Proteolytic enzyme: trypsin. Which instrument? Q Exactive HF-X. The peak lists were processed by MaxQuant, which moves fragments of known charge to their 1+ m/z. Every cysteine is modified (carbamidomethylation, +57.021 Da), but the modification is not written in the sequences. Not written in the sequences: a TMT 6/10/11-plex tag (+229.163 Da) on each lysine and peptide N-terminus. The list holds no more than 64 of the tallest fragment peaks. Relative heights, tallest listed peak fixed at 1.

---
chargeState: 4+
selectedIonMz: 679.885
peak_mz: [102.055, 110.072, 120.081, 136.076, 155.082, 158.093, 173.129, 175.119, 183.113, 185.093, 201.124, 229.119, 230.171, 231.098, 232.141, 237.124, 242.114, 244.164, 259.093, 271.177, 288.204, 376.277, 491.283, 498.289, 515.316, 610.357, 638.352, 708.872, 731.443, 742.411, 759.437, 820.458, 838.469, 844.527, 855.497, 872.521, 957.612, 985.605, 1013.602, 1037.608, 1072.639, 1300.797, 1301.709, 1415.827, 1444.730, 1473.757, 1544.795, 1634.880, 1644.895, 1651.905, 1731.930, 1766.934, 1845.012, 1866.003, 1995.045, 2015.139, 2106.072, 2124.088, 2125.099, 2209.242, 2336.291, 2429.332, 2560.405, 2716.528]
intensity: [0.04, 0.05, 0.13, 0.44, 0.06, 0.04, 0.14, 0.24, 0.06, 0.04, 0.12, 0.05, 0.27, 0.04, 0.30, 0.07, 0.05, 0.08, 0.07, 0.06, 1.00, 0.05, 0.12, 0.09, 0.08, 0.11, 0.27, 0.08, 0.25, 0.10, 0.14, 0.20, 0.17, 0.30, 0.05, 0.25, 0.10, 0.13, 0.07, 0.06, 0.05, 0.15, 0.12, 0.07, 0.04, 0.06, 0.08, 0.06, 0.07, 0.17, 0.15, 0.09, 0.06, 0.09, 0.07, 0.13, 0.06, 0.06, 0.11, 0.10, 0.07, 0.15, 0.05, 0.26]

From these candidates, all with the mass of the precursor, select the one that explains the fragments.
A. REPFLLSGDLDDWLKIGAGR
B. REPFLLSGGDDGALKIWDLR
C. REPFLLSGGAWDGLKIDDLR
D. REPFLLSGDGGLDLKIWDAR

Option B: REPFLLSGGDDGALKIWDLR. b and y ion matches: 10 for A, 18 for B, 11 for C and 11 for D.

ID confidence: 0.99
Fragment matches: 288.204 [y2], 844.527 [a5], 230.171 [cleaved tag], 2716.528 [precursor], 731.443 [a4], 872.521 [b5], 175.119 [y1], 1300.797 [y9], 1731.930 [y14], 2429.332 [b18], 173.129 [int. LS-CO], 759.437 [b4], 2015.139 [b15], 985.605 [b6], 120.081 [imm. F], 1301.709 [b10], 201.124 [int. LS], 957.612 [a6], 742.411 [b4-NH3], 498.289 [b2-NH3], 515.316 [b2], 1544.795 [b13], 708.872 [b11++], 1644.895 [y13], 1415.827 [y10], 271.177 [y2-NH3], 183.113 [int. LS-H2O], 1845.012 [y15], 1473.757 [b12], 229.119 [int. DL], 855.497 [b5-NH3], 1072.639 [b7], 158.093 [y1-NH3], 102.055 [imm. E]